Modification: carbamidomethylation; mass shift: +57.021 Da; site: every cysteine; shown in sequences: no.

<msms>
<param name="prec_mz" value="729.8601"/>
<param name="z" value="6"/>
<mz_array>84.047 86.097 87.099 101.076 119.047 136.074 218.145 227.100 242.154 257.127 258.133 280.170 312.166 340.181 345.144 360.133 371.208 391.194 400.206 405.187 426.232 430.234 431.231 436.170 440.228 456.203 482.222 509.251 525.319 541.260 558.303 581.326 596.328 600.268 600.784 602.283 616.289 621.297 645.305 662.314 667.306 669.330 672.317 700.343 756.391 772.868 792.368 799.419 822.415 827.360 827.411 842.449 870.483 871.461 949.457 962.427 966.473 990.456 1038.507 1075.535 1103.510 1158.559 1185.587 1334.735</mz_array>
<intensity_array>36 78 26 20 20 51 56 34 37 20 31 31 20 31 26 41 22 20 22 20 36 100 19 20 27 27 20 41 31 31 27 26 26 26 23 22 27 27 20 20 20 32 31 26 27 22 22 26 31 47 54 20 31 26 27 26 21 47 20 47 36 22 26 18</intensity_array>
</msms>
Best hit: RGPECVQYLQQEYLPSLQVAPEIIQEFCQALQQPDAK (probable)
Mods: only the fixed ones
Molecular formula: C193H301N51O61S2
Calculated monoisotopic mass: 4373.1460 Da
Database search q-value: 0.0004
Precursor neutral mass: 4373.117 Da
Ions assigned: immonium L/I = 86.10 | immonium Y = 136.07 | internal CQA = 360.13 | b7-H2O(2+) = 405.19 | y4 = 430.23 | internal FCQ = 436.17 | b4 = 440.23 | y5-NH3 = 541.26 | b5 = 600.27 | b10(2+) = 616.29 | y6-NH3 = 669.33 | y13-H2O(2+) = 772.87 | y7 = 799.42 | y8 = 870.48 | b16-NH3(2+) = 966.47 | b8 = 990.46 | a9 = 1075.54 | b9 = 1103.51 | y10 = 1158.56

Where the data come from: Material from Homo sapiens was analysed. Proteolysis: trypsin. Tandem mass spectra were obtained on TripleTOF 5600.